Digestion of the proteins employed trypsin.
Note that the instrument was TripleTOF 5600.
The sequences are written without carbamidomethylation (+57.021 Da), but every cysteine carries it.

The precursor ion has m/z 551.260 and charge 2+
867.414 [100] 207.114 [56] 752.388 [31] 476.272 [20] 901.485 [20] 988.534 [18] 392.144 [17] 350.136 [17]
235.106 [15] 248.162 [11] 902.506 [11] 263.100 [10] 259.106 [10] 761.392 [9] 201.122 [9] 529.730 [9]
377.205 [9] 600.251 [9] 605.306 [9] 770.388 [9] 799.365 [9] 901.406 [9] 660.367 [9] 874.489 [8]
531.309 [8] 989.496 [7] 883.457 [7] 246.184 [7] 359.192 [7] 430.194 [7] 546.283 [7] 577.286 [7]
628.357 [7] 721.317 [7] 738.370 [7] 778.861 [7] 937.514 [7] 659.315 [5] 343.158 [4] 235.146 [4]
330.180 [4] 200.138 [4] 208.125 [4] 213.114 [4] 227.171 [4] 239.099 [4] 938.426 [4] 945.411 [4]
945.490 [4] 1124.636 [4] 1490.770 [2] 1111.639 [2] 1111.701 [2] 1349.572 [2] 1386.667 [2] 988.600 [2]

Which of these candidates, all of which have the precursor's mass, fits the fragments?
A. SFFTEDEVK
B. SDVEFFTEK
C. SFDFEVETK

C

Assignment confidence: 0.99
Ion assignments: 207.114 (a(2)); 235.106 (b(2)); 248.162 (y(2)); 350.136 (b(3)); 359.192 (y(3)-H2O); 377.205 (y(3)); 392.144 (internal DFE); 476.272 (y(4)); 752.388 (y(6)); 867.414 (y(7))